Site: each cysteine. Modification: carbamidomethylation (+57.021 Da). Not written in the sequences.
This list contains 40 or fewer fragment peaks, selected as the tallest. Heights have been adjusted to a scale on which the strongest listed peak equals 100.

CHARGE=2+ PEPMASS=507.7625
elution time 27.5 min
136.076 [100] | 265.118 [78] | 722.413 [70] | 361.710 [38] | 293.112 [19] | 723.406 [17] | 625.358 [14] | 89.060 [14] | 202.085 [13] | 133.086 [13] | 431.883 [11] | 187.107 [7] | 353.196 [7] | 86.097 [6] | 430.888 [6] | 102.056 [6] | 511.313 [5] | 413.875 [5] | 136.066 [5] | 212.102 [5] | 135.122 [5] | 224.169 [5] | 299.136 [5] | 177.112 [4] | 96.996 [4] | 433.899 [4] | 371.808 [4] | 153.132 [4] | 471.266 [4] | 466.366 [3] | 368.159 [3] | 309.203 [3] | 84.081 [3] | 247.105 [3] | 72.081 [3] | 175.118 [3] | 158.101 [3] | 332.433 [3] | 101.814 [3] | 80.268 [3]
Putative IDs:
- YEPNSSLAK(+6.02) - confident, 99%
Bonds covered: 5 of 8; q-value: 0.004; Measured neutral mass: 1013.510 Da
Fragment matches: imm(L/I) at 86.10, imm(E) at 102.06, y1-H2O at 135.12, imm(Y) at 136.08, y1 at 153.13, int(PN) at 212.10, y2 at 224.17, a2 at 265.12, b2 at 293.11, int(PNS) at 299.14, y7-NH3++ at 353.20, y7++ at 361.71, y5 at 511.31, y6 at 625.36, y7 at 722.41

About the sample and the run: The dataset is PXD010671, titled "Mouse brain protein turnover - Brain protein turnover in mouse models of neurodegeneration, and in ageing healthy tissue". Organism(s): Mus musculus. Recorded for this sample: medium: heavy lysine (13C6-lysine) diet. The digesting enzyme was trypsin. Instrument used: Q Exactive. Fragmentation used: HCD.